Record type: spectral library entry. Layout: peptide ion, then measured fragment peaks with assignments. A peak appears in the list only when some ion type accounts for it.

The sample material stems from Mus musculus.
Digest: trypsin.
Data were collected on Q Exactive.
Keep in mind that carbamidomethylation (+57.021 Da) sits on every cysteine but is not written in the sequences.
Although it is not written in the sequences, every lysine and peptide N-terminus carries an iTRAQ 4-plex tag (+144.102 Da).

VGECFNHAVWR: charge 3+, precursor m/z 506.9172
110.071 <556> [immonium H]
120.081 <337> [immonium F]
133.043 <122> [immonium C(cam)]
145.108 <660> [cleaved tag]
158.093 <175> [y1-NH3]
159.092 <151> [immonium W]
175.119 <999> [y1]
244.177 <85> [b1]
334.685 <159> [y5²⁺]
344.172 <213> [y2-NH3]
361.199 <219> [y2]
402.247 <111> [a3]
430.242 <367> [b3]
460.267 <457> [y3]
486.212 <167> [b7-NH3²⁺]
494.725 <101> [b7²⁺]
501.243 <135> [parent-NH3³⁺]
531.304 <823> [y4]
562.276 <110> [a4]
590.274 <315> [b4]
668.364 <299> [y5]
737.343 <108> [b5]
765.380 <69> [y6-NH3]
782.407 <143> [y6]
851.384 <325> [b6]
ID confidence: 99%